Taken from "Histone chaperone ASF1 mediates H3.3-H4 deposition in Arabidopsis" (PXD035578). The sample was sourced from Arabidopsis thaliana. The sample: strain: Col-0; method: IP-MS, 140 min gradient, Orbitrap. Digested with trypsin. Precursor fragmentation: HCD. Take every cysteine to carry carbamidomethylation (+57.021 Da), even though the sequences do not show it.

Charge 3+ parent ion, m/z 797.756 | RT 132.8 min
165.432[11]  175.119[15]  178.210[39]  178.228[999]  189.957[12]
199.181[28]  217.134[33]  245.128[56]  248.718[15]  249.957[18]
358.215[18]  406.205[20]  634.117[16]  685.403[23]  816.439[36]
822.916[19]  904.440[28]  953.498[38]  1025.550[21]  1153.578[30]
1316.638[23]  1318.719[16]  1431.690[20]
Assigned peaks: y1 +R = 175.12; y7 = 685.40; y8 +M = 816.44; y9 +H = 953.50; y11 +EA = 1153.58; y12 +Y = 1316.64; y15++ +TLN = 822.92; a2 = 199.18
Likeliest peptide: ILPFLYTLNYEAHMTGAPIAR
Confidence in the match: strong, 90%
Formula: C112H171N27O29S
Bonds covered: 7 of 20
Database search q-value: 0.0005
Measured neutral mass: 2390.246 Da
Order not shown by the fragments: I1-Y6, T7-N9, E11-A12, T15-A20